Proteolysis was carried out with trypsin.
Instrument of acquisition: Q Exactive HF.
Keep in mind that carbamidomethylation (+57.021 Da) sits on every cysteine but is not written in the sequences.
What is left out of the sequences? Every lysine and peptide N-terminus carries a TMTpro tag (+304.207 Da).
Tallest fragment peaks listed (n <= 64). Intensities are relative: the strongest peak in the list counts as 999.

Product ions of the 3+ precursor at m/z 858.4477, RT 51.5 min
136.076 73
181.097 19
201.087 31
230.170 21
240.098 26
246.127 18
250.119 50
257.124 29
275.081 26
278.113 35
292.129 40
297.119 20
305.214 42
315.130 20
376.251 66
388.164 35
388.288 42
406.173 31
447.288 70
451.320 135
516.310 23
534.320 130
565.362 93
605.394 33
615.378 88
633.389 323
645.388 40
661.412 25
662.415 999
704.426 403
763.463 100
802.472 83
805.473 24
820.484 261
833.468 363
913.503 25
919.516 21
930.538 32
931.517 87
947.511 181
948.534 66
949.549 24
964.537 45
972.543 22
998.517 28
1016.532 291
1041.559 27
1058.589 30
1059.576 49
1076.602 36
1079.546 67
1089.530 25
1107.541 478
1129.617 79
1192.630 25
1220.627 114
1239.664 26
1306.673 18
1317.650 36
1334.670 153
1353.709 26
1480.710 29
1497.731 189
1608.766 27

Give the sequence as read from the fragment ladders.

Precursor m/z = 858.4477, charge = 3+, neutral mass = 2572.321 Da.

Here is the y series, read from the C-terminus and starting from water plus a proton (19.018):
y1 451.320: +432.302 = K(+304.21)
y2 565.362: +114.042 = N
y3 662.415: +97.053 = P
y4 763.463: +101.048 = T
y5 820.484: +57.021 = G
y6 948.534: +128.050 = Q
y7 1076.602: +128.068 = Q
y8 1239.664: +163.062 = Y
y9 1353.709: +114.045 = N
From the last y ion to the intact peptide (MH+): 1219.62 = an unassigned stretch

b series, reading in from the N-terminus, initial value a proton (1.007):
b1 376.251: +375.244 = A with the terminal +304.21
b2 447.288: +71.037 = A
b3 534.320: +87.032 = S
b4 633.389: +99.069 = V
b5 704.426: +71.037 = A
b6 833.468: +129.042 = E
b7 947.511: +114.043 = N
b8 1107.541: +160.030 = C(+57.02)
b9 1220.627: +113.086 = L/I
b10 1334.670: +114.043 = N
b11 1497.731: +163.061 = Y

So the match is AASVAENCINYQQGTPNK, and its mass works out to 2572.320 Da. Caveat: nothing in these steps tells L from I.

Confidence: 0.99
What each peak is: imm Y 136.08, int(AE) 201.09, int(NY-28) 250.12, int(QQ) 257.12, int(NC) 275.08, int(NY) 278.11, int(YQ) 292.13, int(AEN-18) 297.12, cleaved tag 305.21, int(AEN) 315.13, b1 376.25, int(NCI) 388.16, int(NYQ) 406.17, b2 447.29, y1 451.32, b3-18 516.31, b3 534.32, y2 565.36, a4 605.39, b4-18 615.38, b4 633.39, y3-17 645.39, y3 662.42, b5 704.43, y4 763.46, y5-18 802.47, a6 805.47, y5 820.48, b6 833.47, a7 919.52, y6-18 930.54, y6-17 931.52, b7 947.51, y6 948.53, y7-18 1058.59, y7-17 1059.58, y7 1076.60, a8 1079.55, b8-18 1089.53, b8 1107.54, a9 1192.63, b9 1220.63, y8 1239.66, a10 1306.67, b10-17 1317.65, b10 1334.67, y9 1353.71, b11-17 1480.71, b11 1497.73, b12-17 1608.77